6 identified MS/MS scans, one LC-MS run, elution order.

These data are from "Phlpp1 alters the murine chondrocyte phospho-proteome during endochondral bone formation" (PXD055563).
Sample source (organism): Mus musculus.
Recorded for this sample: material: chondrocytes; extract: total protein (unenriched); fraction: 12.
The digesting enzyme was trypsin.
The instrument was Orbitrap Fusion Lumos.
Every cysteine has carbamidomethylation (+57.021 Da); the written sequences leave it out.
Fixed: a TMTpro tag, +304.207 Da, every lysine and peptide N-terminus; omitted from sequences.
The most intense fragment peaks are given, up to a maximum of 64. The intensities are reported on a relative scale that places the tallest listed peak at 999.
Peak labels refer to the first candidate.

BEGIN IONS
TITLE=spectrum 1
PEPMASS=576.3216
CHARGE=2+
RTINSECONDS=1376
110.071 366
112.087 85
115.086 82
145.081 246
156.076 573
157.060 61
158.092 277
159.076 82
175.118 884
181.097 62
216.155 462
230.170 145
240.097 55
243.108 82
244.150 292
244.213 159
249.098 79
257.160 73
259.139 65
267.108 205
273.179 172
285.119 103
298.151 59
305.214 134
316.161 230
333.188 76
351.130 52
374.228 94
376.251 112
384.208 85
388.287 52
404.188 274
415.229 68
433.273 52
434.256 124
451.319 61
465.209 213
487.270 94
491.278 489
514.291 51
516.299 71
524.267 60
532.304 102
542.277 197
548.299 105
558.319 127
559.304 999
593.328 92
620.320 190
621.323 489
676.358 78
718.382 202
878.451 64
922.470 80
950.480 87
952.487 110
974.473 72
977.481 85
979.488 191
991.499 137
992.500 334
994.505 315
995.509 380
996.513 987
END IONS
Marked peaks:
y1 +R: 175.118
y6: 718.382
b1 +E: 434.256
b2 +N: 548.299
b3 +Q: 676.358
b5 +TT: 878.451
y1-17: 158.092
y2-17: 257.160
immonium R-17: 112.087
tag ion: 305.214
Peptide candidates:
* ENQTTVR (prob. 90%)
Cleavages seen: 5 of 6; Organism: Mus musculus

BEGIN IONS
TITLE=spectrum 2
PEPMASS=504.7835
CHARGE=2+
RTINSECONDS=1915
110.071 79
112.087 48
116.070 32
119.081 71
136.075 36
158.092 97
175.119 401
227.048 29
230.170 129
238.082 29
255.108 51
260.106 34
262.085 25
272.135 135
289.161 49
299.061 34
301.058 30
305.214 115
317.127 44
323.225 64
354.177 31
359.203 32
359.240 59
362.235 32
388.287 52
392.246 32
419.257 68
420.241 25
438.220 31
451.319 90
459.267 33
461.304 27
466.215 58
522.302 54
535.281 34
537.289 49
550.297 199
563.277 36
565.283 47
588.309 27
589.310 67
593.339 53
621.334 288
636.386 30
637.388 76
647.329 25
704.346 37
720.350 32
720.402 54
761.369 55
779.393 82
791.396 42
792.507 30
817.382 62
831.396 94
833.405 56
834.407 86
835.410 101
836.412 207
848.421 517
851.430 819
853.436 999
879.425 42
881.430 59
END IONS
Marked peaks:
y1 +R: 175.119
y2 +N: 289.161
y4 +AV: 459.267
y6 +GM: 647.329
b1 +G: 362.235
b2 +G: 419.257
b3 +M: 550.297
b4 +A: 621.334
b5 +V: 720.402
y1-17: 158.092
y2-17: 272.135
a3: 522.302
a4: 593.339
int GMA: 260.106
immonium R-17: 112.087
tag ion: 305.214
Peptide candidates:
* GGMAVNR (prob. 99%)
Cleavages seen: 6 of 6; Organism: Mus musculus

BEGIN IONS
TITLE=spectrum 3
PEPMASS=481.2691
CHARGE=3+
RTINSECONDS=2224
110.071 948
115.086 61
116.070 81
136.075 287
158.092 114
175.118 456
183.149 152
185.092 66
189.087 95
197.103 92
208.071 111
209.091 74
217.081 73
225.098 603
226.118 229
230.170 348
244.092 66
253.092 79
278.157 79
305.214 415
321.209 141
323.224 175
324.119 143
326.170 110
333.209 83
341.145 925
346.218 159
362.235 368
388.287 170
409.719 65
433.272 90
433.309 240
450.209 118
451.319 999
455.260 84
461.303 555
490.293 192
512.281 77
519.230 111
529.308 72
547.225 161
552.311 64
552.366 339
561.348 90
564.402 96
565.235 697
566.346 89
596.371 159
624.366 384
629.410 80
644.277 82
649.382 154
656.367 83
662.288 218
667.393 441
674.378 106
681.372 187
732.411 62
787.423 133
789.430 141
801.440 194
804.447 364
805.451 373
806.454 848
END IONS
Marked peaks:
y1 +K: 451.319
y2 +D: 566.346
y3 +D: 681.372
y4^2 +H: 409.719
b1 +G: 362.235
b2 +V: 461.303
b3 +Y: 624.366
a2: 433.309
a3: 596.371
immonium H: 110.071
immonium Y: 136.075
tag ion: 305.214
Peptide candidates:
* GVYHDDK (prob. 99%)
Cleavages seen: 6 of 6

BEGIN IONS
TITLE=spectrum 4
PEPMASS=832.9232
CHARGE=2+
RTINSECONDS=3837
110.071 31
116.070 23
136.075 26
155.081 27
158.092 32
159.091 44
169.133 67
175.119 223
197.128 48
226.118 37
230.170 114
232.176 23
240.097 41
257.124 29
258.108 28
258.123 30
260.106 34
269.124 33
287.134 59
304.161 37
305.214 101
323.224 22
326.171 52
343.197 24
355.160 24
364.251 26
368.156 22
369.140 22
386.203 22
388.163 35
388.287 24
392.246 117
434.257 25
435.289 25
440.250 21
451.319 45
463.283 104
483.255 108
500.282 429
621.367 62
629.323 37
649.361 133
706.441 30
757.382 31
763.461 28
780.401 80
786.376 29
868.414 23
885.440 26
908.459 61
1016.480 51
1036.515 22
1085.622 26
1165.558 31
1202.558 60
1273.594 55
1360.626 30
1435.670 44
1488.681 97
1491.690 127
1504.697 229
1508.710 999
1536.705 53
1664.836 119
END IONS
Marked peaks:
y1 +R: 175.119
y2 +E: 304.161
y4 +PV: 500.282
y5 +E: 629.323
y6 +Q: 757.382
y7 +Q: 885.440
y8 +M: 1016.480
y9 +W: 1202.558
y10 +A: 1273.594
b1 +S: 392.246
b2 +A: 463.283
b3 +W: 649.361
b4 +M: 780.401
b5 +Q: 908.459
b6 +Q: 1036.515
b7 +E: 1165.558
y1-17: 158.092
y2-17: 287.134
y3-17: 386.203
y4-17: 483.255
y7-17: 868.414
a1: 364.251
a2: 435.289
a3: 621.367
p: 1664.836
int PV-28: 169.133
int PV: 197.128
int QE-18: 240.097
int QQ: 257.124
int QE: 258.108
int AW: 258.123
int MQ: 260.106
int EPV: 326.171
int QEP: 355.160
int MQQ: 388.163
immonium W: 159.091
tag ion: 305.214
Peptide candidates:
* SAWMQQEPVER (prob. 99%)
Cleavages seen: 9 of 10; Organism: Mus musculus

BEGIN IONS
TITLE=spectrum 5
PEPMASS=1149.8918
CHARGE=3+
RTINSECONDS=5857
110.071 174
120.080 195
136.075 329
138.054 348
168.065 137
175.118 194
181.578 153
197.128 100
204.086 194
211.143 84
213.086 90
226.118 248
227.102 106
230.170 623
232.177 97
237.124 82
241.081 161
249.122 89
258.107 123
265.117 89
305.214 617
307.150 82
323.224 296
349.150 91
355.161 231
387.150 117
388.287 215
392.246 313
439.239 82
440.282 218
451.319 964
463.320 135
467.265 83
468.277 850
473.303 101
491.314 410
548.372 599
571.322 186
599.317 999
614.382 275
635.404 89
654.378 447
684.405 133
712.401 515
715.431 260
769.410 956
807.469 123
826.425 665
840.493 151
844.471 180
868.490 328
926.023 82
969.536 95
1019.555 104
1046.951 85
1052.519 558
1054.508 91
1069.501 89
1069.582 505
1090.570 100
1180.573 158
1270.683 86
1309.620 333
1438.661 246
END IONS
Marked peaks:
y1 +K: 451.319
y2 +Y: 614.382
y3 +T: 715.431
y4 +E: 844.471
y6 +PQ: 1069.582
b1 +S: 392.246
b2 +V: 491.314
b3 +Y: 654.378
b4 +D: 769.410
b5 +G: 826.425
b7 +PE: 1052.519
b8 +Q: 1180.573
b9 +E: 1309.620
b10 +E: 1438.661
b2-18: 473.303
a2: 463.320
int DP: 213.086
int PQ: 226.118
int PE: 227.102
int TY-28: 237.124
int TF: 249.122
int EQ: 258.107
int TY: 265.117
int PEQ: 355.161
int EQE: 387.150
immonium F: 120.080
immonium Y: 136.075
tag ion: 305.214
Peptide candidates:
* SVYDGPEQEEYSTFVIDDPQETYK (prob. 99%)
Cleavages seen: 14 of 23; Organism: Mus musculus

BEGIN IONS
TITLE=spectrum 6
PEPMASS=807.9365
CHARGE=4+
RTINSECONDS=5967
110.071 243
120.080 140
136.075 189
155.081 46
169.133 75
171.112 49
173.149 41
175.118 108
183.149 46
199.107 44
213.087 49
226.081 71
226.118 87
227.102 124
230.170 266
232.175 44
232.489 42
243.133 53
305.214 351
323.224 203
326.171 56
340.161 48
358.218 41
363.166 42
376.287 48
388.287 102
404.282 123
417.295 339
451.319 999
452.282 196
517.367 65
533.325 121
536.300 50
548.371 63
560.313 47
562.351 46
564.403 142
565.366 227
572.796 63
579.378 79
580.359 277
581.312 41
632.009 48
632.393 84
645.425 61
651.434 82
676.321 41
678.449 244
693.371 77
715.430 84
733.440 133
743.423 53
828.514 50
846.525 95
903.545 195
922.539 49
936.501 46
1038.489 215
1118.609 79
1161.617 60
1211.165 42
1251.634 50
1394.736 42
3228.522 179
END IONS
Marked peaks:
y1 +K: 451.319
y2 +Q: 579.378
y5 +NQD: 936.501
y7 +PQ: 1161.617
y7^2: 581.312
b2 +LD: 533.325
b3 +V: 632.393
b4 +T: 733.440
b5 +L: 846.525
b6 +G: 903.545
y2-17: 562.351
y7-17^2: 572.796
b4-18: 715.430
b5-18: 828.514
int VPE: 326.171
int PQN: 340.161
tag ion: 305.214
Peptide candidates:
* LDVTLGPVPEVSETQPTPQNQDQK (prob. 90%)
Cleavages seen: 9 of 23; Organism: Mus musculus